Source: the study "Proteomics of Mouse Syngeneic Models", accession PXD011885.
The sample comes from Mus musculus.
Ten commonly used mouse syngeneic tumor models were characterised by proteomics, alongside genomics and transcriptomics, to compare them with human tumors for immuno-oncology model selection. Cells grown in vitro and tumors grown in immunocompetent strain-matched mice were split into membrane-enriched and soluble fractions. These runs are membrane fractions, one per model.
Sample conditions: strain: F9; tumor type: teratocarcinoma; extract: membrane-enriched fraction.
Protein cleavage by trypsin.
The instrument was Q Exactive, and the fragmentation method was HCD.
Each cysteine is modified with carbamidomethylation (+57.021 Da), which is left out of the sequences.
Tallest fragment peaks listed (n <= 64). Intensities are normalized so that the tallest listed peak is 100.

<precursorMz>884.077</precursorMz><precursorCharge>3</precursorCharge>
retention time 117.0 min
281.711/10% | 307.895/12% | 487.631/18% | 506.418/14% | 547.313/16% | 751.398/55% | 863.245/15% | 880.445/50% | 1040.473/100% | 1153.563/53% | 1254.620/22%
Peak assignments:
547.313	y5
751.398	y7
880.445	y8
1040.473	y9
1153.563	y10
1254.620	y11
What it could be:
1. QFLDCSTTQSDLTLCEGFSEALK (90%)
Elemental formula: C112H176N28O42S2; Matched intensity: 81%; Backbone bonds with an ion: 6 of 22; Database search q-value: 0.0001; From protein: Coiled-coil-helix-coiled-coil-helix domain containing 10 (Chchd10, Q7TNL9); Location: 104-126; Species: Mus musculus; Neutral mass: 2649.209 Da